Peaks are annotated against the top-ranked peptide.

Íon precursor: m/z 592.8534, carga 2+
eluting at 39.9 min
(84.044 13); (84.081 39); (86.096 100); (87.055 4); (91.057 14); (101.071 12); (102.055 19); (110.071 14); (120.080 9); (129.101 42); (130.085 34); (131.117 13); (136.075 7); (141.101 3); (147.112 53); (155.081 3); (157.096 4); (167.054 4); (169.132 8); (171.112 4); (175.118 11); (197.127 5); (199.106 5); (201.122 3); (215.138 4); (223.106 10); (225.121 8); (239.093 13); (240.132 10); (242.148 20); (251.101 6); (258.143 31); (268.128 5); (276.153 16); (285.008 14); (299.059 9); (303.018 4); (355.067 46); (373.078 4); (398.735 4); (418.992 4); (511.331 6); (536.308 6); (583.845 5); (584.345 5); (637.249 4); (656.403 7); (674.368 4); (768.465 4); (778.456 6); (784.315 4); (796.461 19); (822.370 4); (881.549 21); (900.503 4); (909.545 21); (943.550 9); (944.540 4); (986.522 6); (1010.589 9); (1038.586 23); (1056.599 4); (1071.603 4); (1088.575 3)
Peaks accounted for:
y1 +K	147.112
y2 +E	276.153
y6	674.368
y8 +LR	943.550
y9 +Q	1071.603
y9++	536.308
b2 +IQ	242.148
b4 +LR	511.331
b7 +PTS	796.461
b7++	398.735
b8 +I	909.545
b9 +E	1038.586
y1-H2O	129.101
y1-NH3	130.085
y2-H2O	258.143
b2-NH3	225.121
b7-H2O	778.456
a7	768.465
a8	881.549
a9	1010.589
p-H2O++	583.845
internal-PT-CO	171.112
internal-PT	199.106
internal-SI	201.122
imm E-H2O	84.044
imm K-NH3	84.081
imm L/I	86.096
imm Q	101.071
imm E	102.055
p-H2O++ isotope	584.345
Candidates: {"IQLRPTSIEK": "firm"}
Calculated mass: 1183.6925 Da | Precursor mass error: -0.2 ppm | Cleavages seen: 6 of 9 | Source protein: mannose-1-phosphate guanylyltransferase (GMPPB, A0A671XWE4) | Position in protein: 191-200 | Taxon: Sparus aurata | Measured neutral mass: 1183.692 Da | Order taken from the database: L3-R4, P5-S7

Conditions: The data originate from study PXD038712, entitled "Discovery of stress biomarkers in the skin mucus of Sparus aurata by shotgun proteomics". Origin (species): Sparus aurata. Gilthead seabream were exposed to mild and more intense levels of different stressors (overcrowding, repeated net-handling, hypoxia) in triplicate tanks, with four fish per tank sampled. Skin mucus proteomes were profiled by shotgun proteomics to find minimally invasive stress biomarkers and stress-related pathway changes. Conditions of this sample: material: skin mucus; treatment: repeated net-handling. The digest was prepared with trypsin. Source instrument: Q Exactive.